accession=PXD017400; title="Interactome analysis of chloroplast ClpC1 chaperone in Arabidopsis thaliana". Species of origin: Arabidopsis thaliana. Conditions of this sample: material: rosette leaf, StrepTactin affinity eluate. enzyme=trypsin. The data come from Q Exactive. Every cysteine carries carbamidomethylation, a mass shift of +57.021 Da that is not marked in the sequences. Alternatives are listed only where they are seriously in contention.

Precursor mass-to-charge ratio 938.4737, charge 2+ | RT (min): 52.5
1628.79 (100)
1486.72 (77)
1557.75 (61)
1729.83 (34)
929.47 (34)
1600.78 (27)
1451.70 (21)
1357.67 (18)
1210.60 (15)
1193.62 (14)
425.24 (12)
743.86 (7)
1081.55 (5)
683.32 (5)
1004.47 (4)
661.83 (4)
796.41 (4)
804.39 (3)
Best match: (pyro)-QSLLEEIEREFEAATK (confident, 99%)
Mods: cyclisation to pyroglutamate on the N-terminus; Chemical formula: C82H130N20O30; Theoretical neutral mass: 1874.9262 Da; Mass error: +3.6 ppm; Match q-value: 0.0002; Measured neutral mass: 1874.933 Da
Identified fragments:
mz,ion
1193.62,y(10)
661.83,y(11)^2 +E
1451.70,y(12) +E
425.24,b(4)
683.32,b(6) +EE
796.41,b(7) +I
1081.55,b(9) +ER
1210.60,b(10) +E
1357.67,b(11) +F
1486.72,b(12) +E
743.86,b(12)^2
1557.75,b(13) +A
1628.79,b(14) +A
1729.83,b(15) +T
1600.78,a(14)
929.47,p-18^2